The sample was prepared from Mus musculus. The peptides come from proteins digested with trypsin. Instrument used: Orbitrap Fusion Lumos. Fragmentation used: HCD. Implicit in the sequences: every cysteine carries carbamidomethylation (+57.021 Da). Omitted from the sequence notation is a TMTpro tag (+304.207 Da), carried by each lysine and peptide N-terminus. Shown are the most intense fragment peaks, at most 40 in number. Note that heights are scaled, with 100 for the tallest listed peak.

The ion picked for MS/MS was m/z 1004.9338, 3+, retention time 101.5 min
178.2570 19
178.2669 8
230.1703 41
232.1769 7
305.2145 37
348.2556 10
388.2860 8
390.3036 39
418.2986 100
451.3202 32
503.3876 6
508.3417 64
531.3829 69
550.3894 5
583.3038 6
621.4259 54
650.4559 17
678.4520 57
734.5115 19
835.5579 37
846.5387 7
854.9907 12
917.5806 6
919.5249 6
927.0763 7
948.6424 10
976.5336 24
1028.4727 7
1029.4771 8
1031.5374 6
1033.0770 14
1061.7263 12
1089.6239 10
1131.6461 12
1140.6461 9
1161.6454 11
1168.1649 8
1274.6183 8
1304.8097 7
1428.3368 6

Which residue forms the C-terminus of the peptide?
Lysine [K].

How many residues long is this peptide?
The peptide has 19 residues.

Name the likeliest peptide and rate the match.
IIFPAAEDKDQDLITIIGK, probability 99%

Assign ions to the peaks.
m/z 305.2145: cleaved tag
m/z 390.3036: a1
m/z 418.2986: b1
m/z 451.3202: y1
m/z 503.3876: a2
m/z 508.3417: y2
m/z 531.3829: b2
m/z 621.4259: y3
m/z 650.4559: a3
m/z 678.4520: b3
m/z 734.5115: y4
m/z 835.5579: y5
m/z 846.5387: b5
m/z 854.9907: b10++
m/z 917.5806: b6
m/z 948.6424: y6
m/z 976.5336: b12++
m/z 1033.0770: b13++
m/z 1061.7263: y7
m/z 1089.6239: b14++
m/z 1161.6454: b8
m/z 1168.1649: y16++
m/z 1304.8097: y9

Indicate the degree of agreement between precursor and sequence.
The m/z should be 1004.9316 in theory, so the error is +2.2 ppm.

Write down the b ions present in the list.
b1, b2, b3, b5, b6, b8, b10, b12, b13 and b14.